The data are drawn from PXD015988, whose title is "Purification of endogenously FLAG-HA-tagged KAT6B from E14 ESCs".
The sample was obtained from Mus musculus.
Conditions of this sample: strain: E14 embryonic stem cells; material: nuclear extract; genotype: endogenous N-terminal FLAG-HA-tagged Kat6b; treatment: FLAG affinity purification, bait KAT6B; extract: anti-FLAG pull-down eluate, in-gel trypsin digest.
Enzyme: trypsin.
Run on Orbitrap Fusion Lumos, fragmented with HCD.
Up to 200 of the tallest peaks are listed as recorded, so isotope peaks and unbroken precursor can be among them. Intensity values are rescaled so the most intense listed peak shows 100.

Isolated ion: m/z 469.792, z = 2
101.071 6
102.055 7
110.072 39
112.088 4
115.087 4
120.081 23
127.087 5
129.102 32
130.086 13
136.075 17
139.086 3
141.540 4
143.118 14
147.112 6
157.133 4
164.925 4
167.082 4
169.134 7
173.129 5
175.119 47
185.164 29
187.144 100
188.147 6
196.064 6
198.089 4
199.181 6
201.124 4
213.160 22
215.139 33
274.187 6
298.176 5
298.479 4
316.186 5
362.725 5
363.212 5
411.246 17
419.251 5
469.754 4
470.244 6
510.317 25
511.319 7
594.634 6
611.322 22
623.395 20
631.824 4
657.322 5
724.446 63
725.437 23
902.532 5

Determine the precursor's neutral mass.
In daltons, 937.569, from (m/z − 1.00728) × 2.

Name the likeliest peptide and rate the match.
TLTLVHVR
Confidence: high

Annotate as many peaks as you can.
immonium H: 110.072
immonium R-NH3: 112.088
y1: 175.119
internal LV-CO: 185.164
a2: 187.144
a2 13C: 188.147
internal LV: 213.160
b2: 215.139
y2: 274.187
b3-H2O: 298.176
b3: 316.186
y6 2+: 362.725
y3: 411.246
y4: 510.317
y4 13C: 511.319
y5: 623.395
y6: 724.446

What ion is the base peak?
It is a2 at m/z 187.144: the first 2 residues (TL), charge 1+, minus CO.

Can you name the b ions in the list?
b2 and b3.